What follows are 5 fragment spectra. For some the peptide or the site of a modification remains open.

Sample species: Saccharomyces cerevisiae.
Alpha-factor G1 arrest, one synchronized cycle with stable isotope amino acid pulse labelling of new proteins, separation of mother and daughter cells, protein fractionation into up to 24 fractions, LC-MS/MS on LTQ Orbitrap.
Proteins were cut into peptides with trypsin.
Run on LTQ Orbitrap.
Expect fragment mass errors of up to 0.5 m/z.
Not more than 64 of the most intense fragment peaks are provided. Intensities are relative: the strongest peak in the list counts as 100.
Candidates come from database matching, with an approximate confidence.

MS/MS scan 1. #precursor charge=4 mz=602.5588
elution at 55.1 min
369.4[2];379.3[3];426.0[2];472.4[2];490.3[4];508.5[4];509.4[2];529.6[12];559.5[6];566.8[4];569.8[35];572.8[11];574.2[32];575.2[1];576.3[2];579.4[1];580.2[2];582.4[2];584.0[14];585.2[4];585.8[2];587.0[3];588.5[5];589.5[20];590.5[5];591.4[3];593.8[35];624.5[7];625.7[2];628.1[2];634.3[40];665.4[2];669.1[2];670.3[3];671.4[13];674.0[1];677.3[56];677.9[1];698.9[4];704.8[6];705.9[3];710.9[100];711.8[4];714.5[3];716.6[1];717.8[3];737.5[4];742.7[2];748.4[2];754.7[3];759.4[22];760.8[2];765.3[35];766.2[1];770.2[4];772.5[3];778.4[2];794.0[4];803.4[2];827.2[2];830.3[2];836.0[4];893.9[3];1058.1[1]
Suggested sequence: GGYTEIAELHKNDELLDSFKK (99%)
Precursor error: -0.3 ppm
Explained intensity: 58%
Matched peaks:
- b4, 379.3
- b5, 508.5
- y13³⁺, 529.6
- y14³⁺, 572.8
- b16-H2O³⁺, 589.5
- y5, 624.5
- y16³⁺, 634.3
- y17-H2O³⁺, 671.4
- y17³⁺, 677.3
- y18³⁺, 710.9
- y19-H2O³⁺, 759.4
- y19³⁺, 765.3
- y13²⁺, 794.0
- b8-H2O, 803.4
- b15²⁺, 836.0

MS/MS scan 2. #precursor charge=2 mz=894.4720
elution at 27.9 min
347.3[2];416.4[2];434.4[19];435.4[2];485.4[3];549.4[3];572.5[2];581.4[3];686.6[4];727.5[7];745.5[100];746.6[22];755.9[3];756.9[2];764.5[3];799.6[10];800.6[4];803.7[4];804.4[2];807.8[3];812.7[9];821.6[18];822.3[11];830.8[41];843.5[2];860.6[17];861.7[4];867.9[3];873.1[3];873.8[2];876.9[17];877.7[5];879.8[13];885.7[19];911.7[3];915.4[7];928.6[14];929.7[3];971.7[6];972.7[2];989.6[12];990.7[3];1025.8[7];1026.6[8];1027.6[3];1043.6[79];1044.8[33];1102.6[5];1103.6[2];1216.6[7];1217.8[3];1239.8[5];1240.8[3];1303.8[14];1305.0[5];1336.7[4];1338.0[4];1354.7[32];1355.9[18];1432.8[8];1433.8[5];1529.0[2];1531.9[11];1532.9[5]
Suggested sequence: KKVESNIEDPVDSSIK (99%)
Precursor error: -1.0 ppm
Explained intensity: 88%
Matched peaks:
- y3, 347.3
- y4-H2O, 416.4
- y4, 434.4
- y4 iso1, 435.4
- b4, 485.4
- y5, 549.4
- b5, 572.5
- b6, 686.6
- y7-H2O, 727.5
- y7, 745.5
- y7 iso1, 746.6
- b7, 799.6
- b7 iso1, 800.6
- b15-H2O²⁺, 812.7
- b15²⁺ or y15-H2O²⁺, 821.6
- y15²⁺, 830.8
- y8-NH3, 843.5
- y8, 860.6
- y8 iso1, 861.7
- precursor-H2O²⁺, 885.7
- b8-NH3, 911.7
- b8, 928.6
- b8 iso1, 929.7
- y9-H2O, 971.7
- y9-H2O iso1, 972.7
- y9, 989.6
- y9 iso1, 990.7
- b9-H2O, 1025.8
- b9-NH3, 1026.6
- b9-NH3 iso1, 1027.6
- b9, 1043.6
- b9 iso1, 1044.8
- y10, 1102.6
- y10 iso1, 1103.6
- y11, 1216.6
- y11 iso1, 1217.8
- b11, 1239.8
- b11 iso1, 1240.8
- y12, 1303.8
- y12 iso1, 1305.0
- b12-H2O, 1336.7
- b12, 1354.7
- b12 iso1, 1355.9
- y13, 1432.8
- y13 iso1, 1433.8
- b14, 1529.0
- y14, 1531.9
- y14 iso1, 1532.9

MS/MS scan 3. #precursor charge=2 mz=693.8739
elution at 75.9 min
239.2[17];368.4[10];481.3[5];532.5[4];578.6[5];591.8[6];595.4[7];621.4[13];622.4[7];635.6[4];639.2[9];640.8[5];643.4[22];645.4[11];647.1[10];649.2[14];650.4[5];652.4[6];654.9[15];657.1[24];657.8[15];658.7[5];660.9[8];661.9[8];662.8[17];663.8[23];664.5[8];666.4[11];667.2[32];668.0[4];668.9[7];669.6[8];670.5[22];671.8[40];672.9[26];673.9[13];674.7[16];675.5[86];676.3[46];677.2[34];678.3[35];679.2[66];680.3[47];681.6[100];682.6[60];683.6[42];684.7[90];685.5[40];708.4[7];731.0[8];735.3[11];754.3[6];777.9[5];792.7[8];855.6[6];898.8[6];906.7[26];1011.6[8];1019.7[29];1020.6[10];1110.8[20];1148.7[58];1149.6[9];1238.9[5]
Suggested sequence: THELNIFNTGLK (90%)
Precursor error: +2.1 ppm
Explained intensity: 23%
Matched peaks:
- b2, 239.2
- b3, 368.4
- b4, 481.3
- y5, 532.5
- b5, 595.4
- y11²⁺, 643.4
- precursor-H2O²⁺, 684.7
- b6, 708.4
- y7, 792.7
- b7, 855.6
- y8, 906.7
- y9, 1019.7
- y9 iso1, 1020.6
- y10, 1148.7
- y10 iso1, 1149.6

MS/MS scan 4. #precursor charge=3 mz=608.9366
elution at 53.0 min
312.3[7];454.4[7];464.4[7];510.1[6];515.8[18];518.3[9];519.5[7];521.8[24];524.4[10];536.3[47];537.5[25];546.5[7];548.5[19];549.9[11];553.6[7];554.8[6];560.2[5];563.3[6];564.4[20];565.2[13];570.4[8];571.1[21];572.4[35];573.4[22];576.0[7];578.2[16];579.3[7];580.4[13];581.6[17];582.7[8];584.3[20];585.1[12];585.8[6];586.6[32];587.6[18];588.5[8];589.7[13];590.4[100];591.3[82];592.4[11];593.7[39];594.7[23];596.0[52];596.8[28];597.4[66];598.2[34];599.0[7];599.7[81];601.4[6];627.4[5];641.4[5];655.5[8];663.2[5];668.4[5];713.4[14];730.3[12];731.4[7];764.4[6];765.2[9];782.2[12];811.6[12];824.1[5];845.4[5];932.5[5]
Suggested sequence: DFHTNDYSNNYIHGK (90%)
Precursor error: +0.9 ppm
Explained intensity: 9%
Matched peaks:
- y4, 454.4
- y13³⁺, 521.8
- y9²⁺, 548.5
- y12²⁺ or y6-H2O, 713.4
- b6, 730.3
- y13²⁺, 782.2
- b13²⁺, 811.6
- y7, 845.4
- y8, 932.5

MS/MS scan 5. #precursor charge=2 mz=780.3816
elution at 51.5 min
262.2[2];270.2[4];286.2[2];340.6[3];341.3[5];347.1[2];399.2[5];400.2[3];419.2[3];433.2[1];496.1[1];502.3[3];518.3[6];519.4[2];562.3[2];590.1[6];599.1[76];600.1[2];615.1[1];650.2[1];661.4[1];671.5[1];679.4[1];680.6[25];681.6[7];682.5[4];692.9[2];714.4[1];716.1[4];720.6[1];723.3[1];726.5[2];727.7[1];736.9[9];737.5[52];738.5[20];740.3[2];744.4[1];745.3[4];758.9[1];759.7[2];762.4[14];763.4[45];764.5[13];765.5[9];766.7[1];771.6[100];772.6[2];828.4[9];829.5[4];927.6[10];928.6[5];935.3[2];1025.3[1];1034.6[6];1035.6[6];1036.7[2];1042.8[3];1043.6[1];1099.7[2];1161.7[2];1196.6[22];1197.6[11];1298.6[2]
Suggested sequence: none found